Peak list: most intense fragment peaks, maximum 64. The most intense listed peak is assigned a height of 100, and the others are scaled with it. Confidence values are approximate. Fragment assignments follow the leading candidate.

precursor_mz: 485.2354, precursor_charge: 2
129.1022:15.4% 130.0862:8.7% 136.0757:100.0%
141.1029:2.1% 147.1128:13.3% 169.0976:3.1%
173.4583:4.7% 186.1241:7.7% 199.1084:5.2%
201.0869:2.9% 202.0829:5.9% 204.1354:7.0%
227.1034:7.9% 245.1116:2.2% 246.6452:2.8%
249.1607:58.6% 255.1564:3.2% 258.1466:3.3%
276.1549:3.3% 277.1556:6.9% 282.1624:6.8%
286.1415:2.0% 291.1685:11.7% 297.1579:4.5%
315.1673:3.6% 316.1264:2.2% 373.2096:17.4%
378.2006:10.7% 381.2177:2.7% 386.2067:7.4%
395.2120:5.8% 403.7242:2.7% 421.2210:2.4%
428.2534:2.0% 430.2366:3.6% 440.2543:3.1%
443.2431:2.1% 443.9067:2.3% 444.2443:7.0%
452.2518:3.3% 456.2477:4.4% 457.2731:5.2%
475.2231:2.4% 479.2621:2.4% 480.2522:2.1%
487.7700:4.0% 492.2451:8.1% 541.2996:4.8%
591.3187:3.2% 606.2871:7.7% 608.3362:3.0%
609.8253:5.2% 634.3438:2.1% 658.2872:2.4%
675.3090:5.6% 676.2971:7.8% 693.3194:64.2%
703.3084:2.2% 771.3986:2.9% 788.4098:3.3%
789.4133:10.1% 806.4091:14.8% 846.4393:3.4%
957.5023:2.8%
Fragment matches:
147.1128 → y1 +K
204.1354 → y2 +G
291.1685 → y3 +S
378.2006 → y4 +S
492.2451 → y5 +N
606.2871 → y6 +N
693.3194 → y7 +S
806.4091 → y8 +L
277.1556 → b2 +YL
129.1022 → y1-H2O
130.0862 → y1-NH3
186.1241 → y2-H2O
475.2231 → y5-NH3
675.3090 → y7-H2O
676.2971 → y7-NH3
249.1607 → a2
202.0829 → int. SN
297.1579 → int. LSN-H2O
315.1673 → int. LSN
316.1264 → int. SNN
136.0757 → immonium Y
Possible sequences:
  YLSNNSSGK (confidence 99%)
Modified residues: none; Matched intensity: 68%; Species: Fusobacterium nucleatum; Neutral mass: 968.456 Da

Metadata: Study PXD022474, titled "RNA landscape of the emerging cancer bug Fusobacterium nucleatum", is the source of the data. Organism(s): Fusobacterium nucleatum subsp. nucleatum ATCC 23726. Experimental condition: strain: ATCC 23726. Proteins were subjected to digestion with trypsin. Fragment spectra were generated by HCD and measured on Orbitrap Fusion.